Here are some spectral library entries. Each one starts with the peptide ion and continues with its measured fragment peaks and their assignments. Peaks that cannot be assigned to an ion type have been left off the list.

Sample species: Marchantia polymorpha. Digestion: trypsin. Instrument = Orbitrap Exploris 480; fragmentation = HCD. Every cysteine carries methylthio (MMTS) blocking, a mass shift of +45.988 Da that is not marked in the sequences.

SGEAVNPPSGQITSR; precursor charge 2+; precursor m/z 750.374
143.118 ... 1.7 (internal-AV-CO)
145.061 ... 6.5 (b2)
171.113 ... 2.3 (internal-AV)
175.119 ... 1.4 (y1)
187.071 ... 1.8 (internal-GE)
201.087 ... 9.5 (internal-EA)
214.118 ... 1.5 (internal-VN)
256.093 ... 1.4 (b3-H2O)
258.108 ... 4.6 (internal-GEA)
262.150 ... 1.1 (y2)
274.103 ... 17.7 (b3)
282.145 ... 1.4 (internal-PPS)
285.155 ... 1.3 (internal-AVN)
317.145 ... 1.8 (a4)
327.129 ... 4.2 (b4-H2O)
345.140 ... 24.0 (b4)
363.198 ... 2.6 (y3)
416.213 ... 6.6 (a5)
423.227 ... 4.7 (y8 2+)
426.198 ... 2.4 (b5-H2O)
444.207 ... 6.2 (b5)
467.223 ... 1.3 (internal-PPSGQ)
471.753 ... 29.3 (y9 2+)
476.282 ... 1.7 (y4)
528.771 ... 1.3 (y10 2+)
540.240 ... 2.0 (b6-H2O)
541.224 ... 2.4 (b6-NH3)
558.251 ... 2.0 (b6)
580.309 ... 1.5 (internal-PPSGQI)
661.363 ... 2.9 (y6)
748.392 ... 3.8 (y7)
845.447 ... 22.6 (y8)
924.489 ... 3.3 (y9-H2O)
925.473 ... 5.4 (y9-NH3)
942.499 ... 100.0 (y9)
1038.530 ... 1.9 (y10-H2O)
1039.516 ... 3.5 (y10-NH3)
1056.542 ... 46.8 (y10)
1155.610 ... 7.3 (y11)
1226.642 ... 1.8 (y12)
Estimated confidence: almost certain, 99%

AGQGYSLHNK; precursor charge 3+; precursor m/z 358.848
129.066 ... 54.1 (b2)
129.102 ... 26.6 (y1-H2O)
136.075 ... 100.0 (Y immonium)
147.113 ... 16.5 (y1)
186.087 ... 42.4 (internal-GQ)
243.108 ... 12.5 (internal-GQG)
244.129 ... 9.9 (y2-NH3)
252.109 ... 27.5 (internal-HN)
261.155 ... 43.6 (y2)
299.668 ... 14.3 (y5 2+)
338.181 ... 19.3 (internal-SLH)
381.189 ... 13.6 (y3-NH3)
398.214 ... 53.8 (y3)
452.226 ... 17.4 (internal-SLHN)
465.229 ... 31.5 (y8-NH3 2+)
511.300 ... 19.8 (y4)
598.329 ... 54.9 (y5)
818.413 ... 41.1 (y7)
Estimated confidence: almost certain, 99%

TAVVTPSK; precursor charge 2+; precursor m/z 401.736
129.102 ... 5.1 (y1-H2O)
130.086 ... 2.4 (y1-NH3)
143.118 ... 10.0 (internal-AV-CO)
145.097 ... 100.0 (a2)
147.113 ... 10.2 (y1)
155.081 ... 1.7 (b2-H2O)
157.097 ... 1.9 (internal-PS-CO)
171.113 ... 7.8 (internal-AV)
171.149 ... 11.8 (internal-VV-CO)
173.092 ... 64.1 (b2)
173.129 ... 1.3 (internal-VT-CO)
185.092 ... 4.4 (internal-PS)
199.108 ... 2.6 (internal-TP)
199.144 ... 11.0 (internal-VV)
201.123 ... 1.4 (internal-VT)
216.134 ... 4.8 (y2-H2O)
234.145 ... 14.5 (y2)
254.150 ... 1.7 (b3-H2O)
270.182 ... 1.4 (internal-AVV)
272.160 ... 8.0 (b3)
286.140 ... 2.2 (internal-TPS)
300.192 ... 3.1 (internal-VVT)
306.688 ... 2.2 (y6-H2O 2+)
313.187 ... 8.1 (y3-H2O)
331.197 ... 94.4 (y3)
414.234 ... 6.4 (y4-H2O)
432.244 ... 34.7 (y4)
513.303 ... 7.3 (y5-H2O)
531.313 ... 29.0 (y5)
612.371 ... 4.0 (y6-H2O)
630.381 ... 36.9 (y6)
701.418 ... 11.3 (y7)
Estimated confidence: almost certain, 99%